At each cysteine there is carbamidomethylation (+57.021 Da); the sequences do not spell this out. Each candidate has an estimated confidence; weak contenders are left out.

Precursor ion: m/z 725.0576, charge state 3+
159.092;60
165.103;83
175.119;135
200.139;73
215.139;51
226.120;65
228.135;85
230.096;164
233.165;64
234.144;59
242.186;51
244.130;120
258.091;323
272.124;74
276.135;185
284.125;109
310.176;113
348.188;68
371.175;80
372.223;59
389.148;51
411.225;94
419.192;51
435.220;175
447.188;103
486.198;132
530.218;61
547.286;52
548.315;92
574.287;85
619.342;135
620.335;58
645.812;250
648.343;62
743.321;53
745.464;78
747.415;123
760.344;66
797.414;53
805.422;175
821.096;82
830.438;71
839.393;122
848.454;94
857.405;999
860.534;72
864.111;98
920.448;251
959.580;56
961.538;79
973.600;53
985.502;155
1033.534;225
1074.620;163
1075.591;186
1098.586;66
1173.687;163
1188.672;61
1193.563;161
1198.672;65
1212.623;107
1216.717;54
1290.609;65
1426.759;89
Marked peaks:
mz,ion
200.14,int LN-28
215.14,int TL
226.12,b2-18
228.14,int LN
242.19,int LK
244.13,b2
272.12,int DGV
284.13,b3-17
310.18,y2
411.23,y3
419.19,int DGVF
447.19,int PGEY
547.29,b5
574.29,y4
648.34,b6
743.32,y6-17
747.42,b7
760.34,y6
805.42,y14-17^2+
830.44,b8-18
839.39,y7-18
848.45,b8
857.41,y7
961.54,b9
985.50,y8
1075.59,b10
1098.59,y9
1188.67,b11
1212.62,y10
1426.76,y12
Proposed peptide: KDGVFTVTLNLKPGEYTYK (99%)
PTMs: none; Elemental formula: C101H157N23O30; Precursor error: +2.0 ppm; Explained intensity: 48%; Bond coverage: 13 of 18; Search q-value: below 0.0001; Protein: 5'-AMP-activated protein kinase subunit beta-1 (DPMN_093875, A0A9D4L4X5); Location: 431-449; Organism: Dreissena polymorpha; Measured neutral mass: 2172.151 Da

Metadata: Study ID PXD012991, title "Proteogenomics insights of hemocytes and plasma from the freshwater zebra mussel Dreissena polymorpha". The sample material stems from Dreissena polymorpha. Protease for the digest: trypsin. Data acquired on Q Exactive.